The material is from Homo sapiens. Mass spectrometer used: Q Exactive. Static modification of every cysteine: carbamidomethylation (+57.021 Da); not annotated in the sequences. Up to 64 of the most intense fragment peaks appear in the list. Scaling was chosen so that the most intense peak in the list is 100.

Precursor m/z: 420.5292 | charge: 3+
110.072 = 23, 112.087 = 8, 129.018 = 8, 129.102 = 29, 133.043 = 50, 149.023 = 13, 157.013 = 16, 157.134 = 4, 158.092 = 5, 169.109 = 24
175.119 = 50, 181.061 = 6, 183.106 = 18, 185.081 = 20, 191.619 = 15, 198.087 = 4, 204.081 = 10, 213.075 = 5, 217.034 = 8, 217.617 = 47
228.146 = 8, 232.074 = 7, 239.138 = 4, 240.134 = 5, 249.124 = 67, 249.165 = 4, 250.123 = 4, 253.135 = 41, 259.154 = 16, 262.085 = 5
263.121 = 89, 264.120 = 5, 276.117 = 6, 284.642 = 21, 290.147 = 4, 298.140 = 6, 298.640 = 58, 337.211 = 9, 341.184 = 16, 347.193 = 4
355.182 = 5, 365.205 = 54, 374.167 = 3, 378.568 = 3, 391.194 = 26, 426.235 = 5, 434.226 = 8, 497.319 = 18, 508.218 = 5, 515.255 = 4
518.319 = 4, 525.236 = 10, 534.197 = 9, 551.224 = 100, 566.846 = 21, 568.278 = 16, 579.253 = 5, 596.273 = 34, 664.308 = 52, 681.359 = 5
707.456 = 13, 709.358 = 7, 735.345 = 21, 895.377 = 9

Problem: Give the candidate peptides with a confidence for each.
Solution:
  RAHCAICTDR, probability 0.99

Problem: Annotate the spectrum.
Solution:
mz,ion
110.072,H immonium
112.087,R-NH3 immonium
133.043,C(cam) immonium
158.092,y1-NH3
175.119,y1
183.106,b3++
204.081,CA-CO internal
228.146,b2
232.074,CA internal
262.085,CT internal
263.121,b4++
276.117,y4++
290.147,y2
298.640,b5++
337.211,a3
347.193,b3-H2O
355.182,b6++
365.205,b3
374.167,y3-NH3
391.194,y3
525.236,b4
534.197,y4-NH3
551.224,y4
568.278,a5
596.273,b5
664.308,y5
681.359,a6
709.358,b6
735.345,y6
895.377,y7